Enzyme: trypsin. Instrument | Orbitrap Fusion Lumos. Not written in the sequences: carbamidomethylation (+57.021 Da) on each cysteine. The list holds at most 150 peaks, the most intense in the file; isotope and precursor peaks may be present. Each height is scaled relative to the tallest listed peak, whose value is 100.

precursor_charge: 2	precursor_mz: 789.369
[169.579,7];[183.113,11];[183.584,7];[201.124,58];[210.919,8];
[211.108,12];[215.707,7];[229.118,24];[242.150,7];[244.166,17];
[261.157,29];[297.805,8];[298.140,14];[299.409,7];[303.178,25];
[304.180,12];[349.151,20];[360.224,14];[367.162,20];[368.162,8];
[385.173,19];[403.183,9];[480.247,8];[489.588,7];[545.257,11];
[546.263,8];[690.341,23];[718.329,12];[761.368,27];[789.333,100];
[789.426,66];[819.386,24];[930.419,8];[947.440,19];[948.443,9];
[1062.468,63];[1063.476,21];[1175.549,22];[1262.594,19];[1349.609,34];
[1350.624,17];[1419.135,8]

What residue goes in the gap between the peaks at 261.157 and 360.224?
The residue mass of valine (V) is 99.068, which matches the gap of 99.067.

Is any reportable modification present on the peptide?
Modifications to report: none.

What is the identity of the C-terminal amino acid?
That is lysine (K).

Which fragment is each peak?
mz,ion
261.157,y2 +NK
360.224,y3 +V
690.341,y6 +NSE
819.386,y7 +E
947.440,y8 +Q
1062.468,y9 +D
1175.549,y10 +I
1262.594,y11 +S
1349.609,y12 +S
229.118,b2 +EV
403.183,b4 +SS
930.419,y8-NH3
211.108,b2-H2O
298.140,b3-H2O
385.173,b4-H2O
201.124,a2
948.443,y8 isotope
1063.476,y9 isotope

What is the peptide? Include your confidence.
EVSSIDQENSEVNK
Est. probability: 0.99
Not ruled out: none found

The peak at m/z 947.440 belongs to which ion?
The peak at m/z 947.440 is the ion y8, which here means the last 8 residues (QENSEVNK), charge 1+.

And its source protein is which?
Diaphanous protein, putative (EHI_125300, C4M622), residues 520 to 533 (other genes whose proteins hold it: 1).